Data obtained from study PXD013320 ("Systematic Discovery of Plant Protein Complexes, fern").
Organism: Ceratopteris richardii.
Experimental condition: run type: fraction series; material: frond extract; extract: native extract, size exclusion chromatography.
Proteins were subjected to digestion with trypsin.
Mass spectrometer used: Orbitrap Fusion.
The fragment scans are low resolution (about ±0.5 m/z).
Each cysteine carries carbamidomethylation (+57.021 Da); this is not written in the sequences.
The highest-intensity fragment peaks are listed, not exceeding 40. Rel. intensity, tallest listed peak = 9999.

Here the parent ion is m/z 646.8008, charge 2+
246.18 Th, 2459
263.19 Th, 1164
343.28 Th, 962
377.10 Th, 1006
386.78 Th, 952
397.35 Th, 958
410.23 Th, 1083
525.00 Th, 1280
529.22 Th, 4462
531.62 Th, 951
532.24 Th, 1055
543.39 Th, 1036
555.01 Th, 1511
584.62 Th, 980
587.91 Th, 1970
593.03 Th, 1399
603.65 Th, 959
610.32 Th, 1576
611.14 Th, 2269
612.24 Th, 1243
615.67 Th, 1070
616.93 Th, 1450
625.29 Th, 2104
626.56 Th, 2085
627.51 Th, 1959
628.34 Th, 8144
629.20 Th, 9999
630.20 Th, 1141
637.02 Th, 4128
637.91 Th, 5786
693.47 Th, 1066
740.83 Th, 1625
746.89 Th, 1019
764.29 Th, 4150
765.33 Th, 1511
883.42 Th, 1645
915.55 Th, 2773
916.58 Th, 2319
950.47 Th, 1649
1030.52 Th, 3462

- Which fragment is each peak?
  263.19 y2+ +PF, 410.23 y3+ +F, 764.29 y6+ +PEQ, 950.47 y7+ +W, 343.28 b3+ +NVE, 529.22 b4+ +W, 883.42 b7+ +PEQ, 1030.52 b8+ +F, 246.18 y2-NH3+, 637.91 prec-H2O++, 765.33 y6+ isotope

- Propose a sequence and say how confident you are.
  #1 NVEWPEQFPF	very high, 99%

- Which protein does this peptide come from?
  Methyltransferase type 11 domain-containing protein (KP509_26G068200, A0A8T2RNP2), residues 80 to 89.

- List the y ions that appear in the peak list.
  y2, y3, y6 and y7.